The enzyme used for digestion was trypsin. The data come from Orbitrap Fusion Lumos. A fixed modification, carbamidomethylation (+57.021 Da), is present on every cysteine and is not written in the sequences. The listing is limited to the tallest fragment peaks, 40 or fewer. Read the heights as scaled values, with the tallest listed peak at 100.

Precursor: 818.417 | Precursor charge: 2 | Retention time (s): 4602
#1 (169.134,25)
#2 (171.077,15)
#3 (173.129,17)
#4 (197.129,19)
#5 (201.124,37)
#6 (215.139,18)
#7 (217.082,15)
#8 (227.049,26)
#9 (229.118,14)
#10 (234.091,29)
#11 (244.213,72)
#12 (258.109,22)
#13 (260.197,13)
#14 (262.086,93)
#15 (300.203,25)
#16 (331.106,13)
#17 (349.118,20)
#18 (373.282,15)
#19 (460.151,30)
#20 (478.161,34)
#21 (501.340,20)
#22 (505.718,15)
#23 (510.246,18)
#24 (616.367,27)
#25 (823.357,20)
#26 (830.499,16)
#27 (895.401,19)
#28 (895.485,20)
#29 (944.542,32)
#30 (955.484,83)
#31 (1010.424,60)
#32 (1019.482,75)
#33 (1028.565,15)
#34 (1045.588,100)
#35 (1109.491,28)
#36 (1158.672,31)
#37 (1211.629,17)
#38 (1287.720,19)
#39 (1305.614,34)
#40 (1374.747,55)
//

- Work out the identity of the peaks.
  - 260.197: y2
- 373.282: y3
- 501.340: y4
- 616.367: y5
- 830.499: y7
- 944.542: y8
- 1045.588: y9
- 1158.672: y10
- 1287.720: y11
- 1374.747: y12
- 262.086: b2
- 349.118: b3
- 478.161: b4
- 1028.565: y9-NH3
- 331.106: b3-H2O
- 460.151: b4-H2O
- 234.091: a2
- 197.129: int IT-H2O
- 201.124: int LD-CO
- 215.139: int IT
- 217.082: int SE
- 229.118: int LD

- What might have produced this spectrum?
  TCSEITNTLDQLIK, almost certain, 99%